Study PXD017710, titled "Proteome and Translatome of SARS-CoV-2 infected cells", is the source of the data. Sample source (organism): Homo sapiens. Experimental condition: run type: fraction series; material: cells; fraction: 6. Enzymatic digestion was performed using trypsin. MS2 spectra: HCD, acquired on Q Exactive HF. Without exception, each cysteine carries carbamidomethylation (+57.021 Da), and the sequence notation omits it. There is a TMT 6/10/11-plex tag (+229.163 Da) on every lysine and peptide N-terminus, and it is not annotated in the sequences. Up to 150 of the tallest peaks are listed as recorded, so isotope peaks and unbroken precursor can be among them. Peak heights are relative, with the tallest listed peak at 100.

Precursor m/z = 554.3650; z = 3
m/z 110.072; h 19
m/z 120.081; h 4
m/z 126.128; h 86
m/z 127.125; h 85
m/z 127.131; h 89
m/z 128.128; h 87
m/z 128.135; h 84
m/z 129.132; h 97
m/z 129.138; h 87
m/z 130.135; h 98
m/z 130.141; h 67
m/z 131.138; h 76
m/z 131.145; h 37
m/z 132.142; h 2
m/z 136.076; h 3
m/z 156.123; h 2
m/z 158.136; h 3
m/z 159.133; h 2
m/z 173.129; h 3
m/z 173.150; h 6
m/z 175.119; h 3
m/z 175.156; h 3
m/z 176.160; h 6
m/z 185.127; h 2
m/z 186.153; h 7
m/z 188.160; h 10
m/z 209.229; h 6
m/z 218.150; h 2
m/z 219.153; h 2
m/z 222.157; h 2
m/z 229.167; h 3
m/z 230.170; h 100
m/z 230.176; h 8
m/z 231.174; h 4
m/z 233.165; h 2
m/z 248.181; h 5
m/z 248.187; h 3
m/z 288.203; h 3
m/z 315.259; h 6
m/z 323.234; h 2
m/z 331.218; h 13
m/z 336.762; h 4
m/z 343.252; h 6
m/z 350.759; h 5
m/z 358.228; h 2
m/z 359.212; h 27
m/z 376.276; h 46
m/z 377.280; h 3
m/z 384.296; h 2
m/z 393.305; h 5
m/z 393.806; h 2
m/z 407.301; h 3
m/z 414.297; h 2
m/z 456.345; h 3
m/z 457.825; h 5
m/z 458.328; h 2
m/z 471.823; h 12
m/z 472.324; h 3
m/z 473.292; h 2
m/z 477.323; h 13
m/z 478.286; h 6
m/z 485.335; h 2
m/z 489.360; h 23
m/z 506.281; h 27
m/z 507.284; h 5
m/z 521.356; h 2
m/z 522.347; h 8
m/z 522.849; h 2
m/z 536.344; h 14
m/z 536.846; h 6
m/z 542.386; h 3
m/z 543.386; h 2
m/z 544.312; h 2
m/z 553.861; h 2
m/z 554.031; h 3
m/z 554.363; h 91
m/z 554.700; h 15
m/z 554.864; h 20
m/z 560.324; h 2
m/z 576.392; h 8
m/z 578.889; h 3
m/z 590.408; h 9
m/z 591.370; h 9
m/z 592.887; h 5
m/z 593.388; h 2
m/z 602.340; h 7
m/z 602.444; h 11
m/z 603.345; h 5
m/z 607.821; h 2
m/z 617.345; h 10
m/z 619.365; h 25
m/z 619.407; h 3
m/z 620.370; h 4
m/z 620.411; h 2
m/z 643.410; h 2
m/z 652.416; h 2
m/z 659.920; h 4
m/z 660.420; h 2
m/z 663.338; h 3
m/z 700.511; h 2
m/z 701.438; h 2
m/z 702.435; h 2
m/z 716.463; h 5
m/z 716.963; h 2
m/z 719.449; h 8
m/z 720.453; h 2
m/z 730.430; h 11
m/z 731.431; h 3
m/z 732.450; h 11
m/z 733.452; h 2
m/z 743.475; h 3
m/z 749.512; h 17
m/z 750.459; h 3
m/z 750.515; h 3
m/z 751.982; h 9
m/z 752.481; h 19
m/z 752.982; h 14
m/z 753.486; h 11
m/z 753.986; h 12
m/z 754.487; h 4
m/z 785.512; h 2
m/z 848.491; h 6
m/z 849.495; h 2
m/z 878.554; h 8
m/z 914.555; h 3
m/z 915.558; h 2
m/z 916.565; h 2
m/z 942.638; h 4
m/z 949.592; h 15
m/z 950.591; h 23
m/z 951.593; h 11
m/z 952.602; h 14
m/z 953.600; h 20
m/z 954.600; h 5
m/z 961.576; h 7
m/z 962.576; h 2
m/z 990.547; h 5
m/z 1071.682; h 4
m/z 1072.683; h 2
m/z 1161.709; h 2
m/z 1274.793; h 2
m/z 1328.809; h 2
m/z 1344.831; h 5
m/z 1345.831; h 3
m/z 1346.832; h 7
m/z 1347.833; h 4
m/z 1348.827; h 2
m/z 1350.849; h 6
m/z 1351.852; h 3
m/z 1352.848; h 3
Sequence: LKLEELTK
Probability: 99%
Modified residues: only the fixed ones | Molecular formula: C68[13C]12H140N13[15N]3O20 | Calculated monoisotopic mass: 1660.0743 Da | Precursor error: -0.7 ppm | Bond coverage: 7 of 7 | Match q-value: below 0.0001 | Protein: Transmembrane protein 120A (TMEM120A, Q9BXJ8) | Taxon: Homo sapiens | Precursor neutral mass: 1660.073 Da | Order taken from the database: none
Fragment assignments:
mz,ion
126.128,tag reporter
127.125,tag reporter
127.131,tag reporter
128.128,tag reporter
128.135,tag reporter
129.132,tag reporter
129.138,tag reporter
130.135,tag reporter
130.141,tag reporter
131.138,tag reporter
131.145,tag reporter
132.142,tag reporter iso1
230.170,cleaved tag
231.174,cleaved tag iso1
315.259,a1
343.252,b1
350.759,b2^2
376.276,y1
377.280,y1 iso1
407.301,b3^2
471.823,b4^2
472.324,b4^2 iso1
477.323,y2
536.344,b5^2
536.846,b5^2 iso1
554.363,prec^3
554.700,prec^3 iso1
590.408,y3
592.887,b6^2
593.388,b6^2 iso1
643.410,b7^2
659.920,y7^2
660.420,y7^2 iso1
700.511,b2
701.438,y4-18
719.449,y4
720.453,y4 iso1
848.491,y5
849.495,y5 iso1
942.638,b4
961.576,y6
962.576,y6 iso1
1071.682,b5
1072.683,b5 iso1